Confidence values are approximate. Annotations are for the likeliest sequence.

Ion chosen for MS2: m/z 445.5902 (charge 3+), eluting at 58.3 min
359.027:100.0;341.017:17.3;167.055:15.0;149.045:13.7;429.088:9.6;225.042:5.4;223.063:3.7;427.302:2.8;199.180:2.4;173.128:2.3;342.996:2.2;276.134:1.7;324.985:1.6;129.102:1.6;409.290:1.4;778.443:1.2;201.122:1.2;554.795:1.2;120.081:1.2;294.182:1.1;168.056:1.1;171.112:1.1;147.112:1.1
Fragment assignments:
mz,ion
147.112,y1 +K
294.182,y2 +F
554.795,y9++
129.102,y1-H2O
199.180,a2
120.081,immonium F
ID: LLSLLEKDEFK
Estimated probability: 90%
Modifications: none
Bond coverage: 3 of 10
Protein match: Sepiapterin reductase (SPR, P35270)
Location: 241-251

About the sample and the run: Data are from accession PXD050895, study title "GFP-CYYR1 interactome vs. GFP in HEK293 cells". The sample was taken from Homo sapiens. Experimental condition: strain: HEK293; material: cell lysate; extract: GFP-Trap affinity pull-down. Digest: trypsin. Mass spectrometer: Q Exactive HF-X. Fragmentation method: HCD.